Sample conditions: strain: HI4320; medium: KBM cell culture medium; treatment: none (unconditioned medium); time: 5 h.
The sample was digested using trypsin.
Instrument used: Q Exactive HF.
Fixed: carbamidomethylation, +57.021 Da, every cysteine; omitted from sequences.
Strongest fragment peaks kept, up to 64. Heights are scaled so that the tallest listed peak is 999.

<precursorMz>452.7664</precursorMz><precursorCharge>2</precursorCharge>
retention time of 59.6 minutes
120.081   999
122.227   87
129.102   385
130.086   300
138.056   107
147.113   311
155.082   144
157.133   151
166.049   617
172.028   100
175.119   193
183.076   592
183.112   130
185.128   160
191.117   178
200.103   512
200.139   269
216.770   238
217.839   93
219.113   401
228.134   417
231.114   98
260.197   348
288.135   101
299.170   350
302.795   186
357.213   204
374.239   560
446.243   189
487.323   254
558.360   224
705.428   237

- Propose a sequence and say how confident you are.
  AQFAINLK
ID confidence: 99%

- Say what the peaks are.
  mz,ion
120.081,immonium F
183.076,b2-NH3
374.239,y3
200.103,b2
228.134,internal IN
219.113,internal FA
129.102,y1-H2O
299.170,internal AIN
260.197,y2
147.113,y1
130.086,y1-NH3
200.139,internal IN-CO
487.323,y4
705.428,y6
558.360,y5
357.213,y3-NH3
191.117,internal FA-CO
185.128,internal AI
157.133,internal AI-CO

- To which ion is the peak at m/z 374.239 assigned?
  m/z 374.239 is labelled y3, which refers to the last 3 residues (NLK), charge 1+.